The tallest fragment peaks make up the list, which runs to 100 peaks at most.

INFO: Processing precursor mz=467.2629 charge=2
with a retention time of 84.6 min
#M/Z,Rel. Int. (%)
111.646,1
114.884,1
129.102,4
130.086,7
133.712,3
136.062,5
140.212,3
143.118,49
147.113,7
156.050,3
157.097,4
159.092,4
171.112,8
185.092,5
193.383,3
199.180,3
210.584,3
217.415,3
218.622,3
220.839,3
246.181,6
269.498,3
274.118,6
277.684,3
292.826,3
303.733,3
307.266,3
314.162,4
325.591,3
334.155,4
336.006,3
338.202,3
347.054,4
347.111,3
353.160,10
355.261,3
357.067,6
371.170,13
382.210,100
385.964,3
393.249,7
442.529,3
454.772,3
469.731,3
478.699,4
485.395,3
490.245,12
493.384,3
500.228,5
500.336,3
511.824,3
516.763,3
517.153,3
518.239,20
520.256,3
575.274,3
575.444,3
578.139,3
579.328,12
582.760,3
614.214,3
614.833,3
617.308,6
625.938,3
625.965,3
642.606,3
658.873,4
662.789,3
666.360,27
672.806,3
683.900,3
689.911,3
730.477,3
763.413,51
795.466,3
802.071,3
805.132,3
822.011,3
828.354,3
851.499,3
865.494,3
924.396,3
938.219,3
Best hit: AVPSWFVK
Posterior probability: 99%
Lower-ranked matches: none close
Mods: none
Formula: C47H68N10O10
Share of listed intensity explained: 64%
Bonds covered: 6 of 7
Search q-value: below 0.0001
Protein's organism: Chlamydomonas reinhardtii
Neutral mass: 932.511 Da
Fragment annotation:
* 129.10 = y1-18
* 130.09 = y1-17
* 143.12 = a2
* 147.11 = y1
* 157.10 = int(PS-28)
* 159.09 = Imm-W
* 171.11 = b2
* 185.09 = int(PS)
* 246.18 = y2
* 274.12 = int(SW)
* 334.16 = int(WF)
* 353.16 = int(PSW-18)
* 371.17 = int(PSW)
* 382.21 = y6^2
* 393.25 = y3
* 518.24 = int(PSWF)
* 520.26 = int(SWFV)
* 579.33 = y4
* 617.31 = int(PSWFV)
* 666.36 = y5
* 763.41 = y6

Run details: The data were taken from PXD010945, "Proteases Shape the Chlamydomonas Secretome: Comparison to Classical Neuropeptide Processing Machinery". Organism of origin: Chlamydomonas reinhardtii. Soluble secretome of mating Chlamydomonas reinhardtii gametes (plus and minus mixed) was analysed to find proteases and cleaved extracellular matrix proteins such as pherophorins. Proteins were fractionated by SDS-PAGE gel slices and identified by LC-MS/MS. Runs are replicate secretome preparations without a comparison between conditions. Recorded for this sample: material: soluble secretome of mating gametes; extract: SDS-PAGE gel slice, tryptic digest. Digestion protease: trypsin. Acquired on Orbitrap Fusion.